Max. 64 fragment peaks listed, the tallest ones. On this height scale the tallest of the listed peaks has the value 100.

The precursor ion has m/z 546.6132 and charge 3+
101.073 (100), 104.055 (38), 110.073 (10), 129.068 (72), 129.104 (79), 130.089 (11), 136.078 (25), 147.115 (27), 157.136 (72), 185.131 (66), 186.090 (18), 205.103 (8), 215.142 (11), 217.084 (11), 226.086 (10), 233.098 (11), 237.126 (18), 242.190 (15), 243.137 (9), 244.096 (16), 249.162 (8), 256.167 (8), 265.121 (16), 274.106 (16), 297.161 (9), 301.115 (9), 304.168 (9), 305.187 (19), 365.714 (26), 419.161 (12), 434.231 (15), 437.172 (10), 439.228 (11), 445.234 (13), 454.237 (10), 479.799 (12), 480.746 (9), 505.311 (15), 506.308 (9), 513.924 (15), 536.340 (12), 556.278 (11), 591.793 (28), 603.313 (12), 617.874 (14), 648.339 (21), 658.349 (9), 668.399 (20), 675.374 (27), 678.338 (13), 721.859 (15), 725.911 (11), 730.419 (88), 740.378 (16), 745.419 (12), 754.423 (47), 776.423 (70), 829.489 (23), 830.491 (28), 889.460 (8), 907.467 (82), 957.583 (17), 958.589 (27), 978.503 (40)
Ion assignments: 304.168 -> y2 +ER | 603.313 -> y5 +AVE | 740.378 -> y6 +H | 439.228 -> y7(2+) +H | 556.278 -> y9(2+) +AY | 591.793 -> y10(2+) +A | 648.339 -> y11(2+) +L | 244.096 -> b2 +EN | 226.086 -> b2-18 | 110.073 -> Imm-H | 136.078 -> Imm-Y
Best hit: ENVLAAYHHAVEER
Match probability: 0.90
Error: +13.4 ppm; Matched intensity: 11%; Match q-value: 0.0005; From protein: S-adenosylmethionine:tRNA ribosyltransferase-isomerase (queA, A0AAW8RC43); Neutral mass: 1636.818 Da; Order taken from the database: E1-N2, A6-Y7, A10-E12, E13-R14
Further peaks fit a co-eluting peptide: LAMTQIEGTK (2+), giving 147.115 -> y1 | 185.131 -> b2 | 305.187 -> y3 | 434.231 -> y4 | 675.374 -> y6 | 776.423 -> y7 | 907.467 -> y8 | 978.503 -> y9

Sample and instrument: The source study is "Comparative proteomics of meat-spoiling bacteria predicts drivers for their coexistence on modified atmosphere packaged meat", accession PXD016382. Experimental condition: material: bacterial cells; medium: meat simulation medium; time: exponential growth phase. Digestion was done with trypsin. Setup: Q Exactive HF-X, HCD.